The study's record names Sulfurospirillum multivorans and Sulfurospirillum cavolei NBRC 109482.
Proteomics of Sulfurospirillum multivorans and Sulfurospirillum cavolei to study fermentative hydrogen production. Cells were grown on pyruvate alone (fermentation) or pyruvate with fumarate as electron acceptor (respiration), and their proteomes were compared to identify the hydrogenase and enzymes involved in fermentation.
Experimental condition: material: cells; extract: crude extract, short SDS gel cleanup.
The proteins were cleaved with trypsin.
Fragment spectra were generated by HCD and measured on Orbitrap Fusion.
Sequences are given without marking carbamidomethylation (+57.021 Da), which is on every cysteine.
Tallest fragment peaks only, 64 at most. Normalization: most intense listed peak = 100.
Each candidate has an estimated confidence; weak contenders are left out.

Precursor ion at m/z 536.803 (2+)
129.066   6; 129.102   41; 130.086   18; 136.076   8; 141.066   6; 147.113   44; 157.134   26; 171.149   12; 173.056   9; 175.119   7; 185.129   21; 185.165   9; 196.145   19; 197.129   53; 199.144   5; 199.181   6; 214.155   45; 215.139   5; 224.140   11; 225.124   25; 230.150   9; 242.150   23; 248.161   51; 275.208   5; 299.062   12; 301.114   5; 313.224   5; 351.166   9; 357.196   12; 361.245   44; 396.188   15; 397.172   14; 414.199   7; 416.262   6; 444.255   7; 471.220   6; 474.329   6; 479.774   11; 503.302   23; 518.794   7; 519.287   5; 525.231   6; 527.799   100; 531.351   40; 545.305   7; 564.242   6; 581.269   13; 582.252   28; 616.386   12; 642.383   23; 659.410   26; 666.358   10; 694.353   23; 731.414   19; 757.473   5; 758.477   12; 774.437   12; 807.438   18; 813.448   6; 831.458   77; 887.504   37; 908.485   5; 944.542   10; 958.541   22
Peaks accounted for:
147.113 → y_1 +K
248.161 → y_2 +T
361.245 → y_3 +L
474.329 → y_4 +I
531.351 → y_5 +G
659.410 → y_6 +Q
774.437 → y_7 +D
831.458 → y_8 +G
944.542 → y_9 +L
242.150 → b_2 +QL
414.199 → b_4 +GD
129.102 → y_1-H2O
130.086 → y_1-NH3
230.150 → y_2-H2O
642.383 → y_6-NH3
813.448 → y_8-H2O
224.140 → b_2-H2O
225.124 → b_2-NH3
396.188 → b_4-H2O
397.172 → b_4-NH3
525.231 → b_5-NH3
581.269 → b_6-H2O
582.252 → b_6-NH3
694.353 → b_7-H2O
807.438 → b_8-H2O
908.485 → b_9-H2O
214.155 → a_2
527.799 → precursor-H2O(2+)
173.056 → internal GD
197.129 → internal LT-H2O
215.139 → internal LT
301.114 → internal GDQ
Proposed peptide: QLGDQGILTK (0.99)
Formula: C46H81N13O16
Calculated monoisotopic mass: 1071.5924 Da
Explained intensity: 69%
Order not shown by the fragments: none
Another precursor seems to contribute: IAGVDLPMKK/2 at m/z 536.31, with b_2 185.129, y_2 275.208, y_4 503.302, y_5 616.386, y_6 731.414, y_8 887.504, y_9 958.541